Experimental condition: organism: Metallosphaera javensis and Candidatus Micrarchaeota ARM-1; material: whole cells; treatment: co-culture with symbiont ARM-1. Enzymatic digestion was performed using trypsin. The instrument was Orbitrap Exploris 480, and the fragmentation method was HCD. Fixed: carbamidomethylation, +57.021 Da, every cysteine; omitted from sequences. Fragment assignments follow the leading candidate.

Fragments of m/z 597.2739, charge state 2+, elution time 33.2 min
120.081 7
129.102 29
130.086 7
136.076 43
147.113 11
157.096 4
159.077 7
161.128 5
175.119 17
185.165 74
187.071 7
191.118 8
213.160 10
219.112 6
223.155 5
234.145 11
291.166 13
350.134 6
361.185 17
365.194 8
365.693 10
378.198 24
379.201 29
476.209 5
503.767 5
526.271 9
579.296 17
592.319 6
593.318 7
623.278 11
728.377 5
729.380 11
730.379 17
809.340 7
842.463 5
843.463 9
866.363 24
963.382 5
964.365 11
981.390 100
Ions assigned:
Imm-F 120.081
internal GE-CO 159.077
y1 175.119
a2 185.165
internal GE 187.071
b2 213.160
y3 361.185
y4 476.209
y5 623.278
y7 809.340
y8 866.363
y9-H2O 963.382
y9-NH3 964.365
y9 981.390
Putative IDs:
1. VIN[+0.9840]GGEFDADR [0.99]
Chemical formula: C50H76N14O20
Theoretical neutral mass: 1192.5360 Da
Precursor error: -2.3 ppm
Share of listed intensity explained: 50%
Measured neutral mass: 1192.533 Da